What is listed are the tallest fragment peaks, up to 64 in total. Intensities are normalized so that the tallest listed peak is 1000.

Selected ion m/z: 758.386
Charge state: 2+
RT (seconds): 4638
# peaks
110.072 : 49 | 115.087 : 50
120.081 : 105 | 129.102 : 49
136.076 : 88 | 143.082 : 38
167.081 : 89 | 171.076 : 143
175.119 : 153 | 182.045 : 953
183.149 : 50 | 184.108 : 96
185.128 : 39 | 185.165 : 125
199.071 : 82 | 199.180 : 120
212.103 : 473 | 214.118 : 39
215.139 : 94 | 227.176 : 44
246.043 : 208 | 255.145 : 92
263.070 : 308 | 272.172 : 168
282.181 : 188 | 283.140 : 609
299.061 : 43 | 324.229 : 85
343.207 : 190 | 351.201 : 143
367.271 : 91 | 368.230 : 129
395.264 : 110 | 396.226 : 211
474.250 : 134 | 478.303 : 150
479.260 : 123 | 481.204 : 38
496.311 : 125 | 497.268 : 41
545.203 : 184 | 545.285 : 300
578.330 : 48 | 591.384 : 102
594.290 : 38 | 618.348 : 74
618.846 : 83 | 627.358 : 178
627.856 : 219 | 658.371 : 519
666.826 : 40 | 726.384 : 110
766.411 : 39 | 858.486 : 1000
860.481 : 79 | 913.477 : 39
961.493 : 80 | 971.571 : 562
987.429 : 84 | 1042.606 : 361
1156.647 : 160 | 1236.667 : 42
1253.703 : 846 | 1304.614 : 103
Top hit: DM[+15.9949]PNALTVIAMAPR
Chance of being right: 0.99
Mods: oxidation on M2
Explained intensity: 65%
Residues the ladder does not order: D1-M2, T7-V8
Interpreted peaks:
ion	m/z
y_1	175.119
internal PN-CO	184.108
internal AL	185.128
b_2-CH4SO	199.071
internal PN	212.103
internal LT	215.139
y_2-NH3	255.145
b_2	263.070
y_2	272.172
internal PNA	283.140
y_3	343.207
internal PNAL	396.226
y_4	474.250
b_5-CH4SO	481.204
internal PNALT	497.268
b_5	545.203
y_5	545.285
b_6-CH4SO	594.290
y_12-H2O^2+	618.348
y_12-NH3^2+	618.846
y_12^2+	627.358
y_12^2+ iso1	627.856
y_6	658.371
precursor-CH4SO^2+	726.384
y_8	858.486
y_9	971.571
y_10	1042.606
y_11	1156.647
y_12-NH3	1236.667
y_12	1253.703

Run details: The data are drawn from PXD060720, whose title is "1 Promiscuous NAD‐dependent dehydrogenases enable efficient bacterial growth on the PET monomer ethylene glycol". The sample was obtained from Paracoccus denitrificans SD1. Sample conditions: material: cells. Enzymatic digestion was performed using trypsin. Spectra were acquired by HCD fragmentation; the instrument was Orbitrap Exploris 480.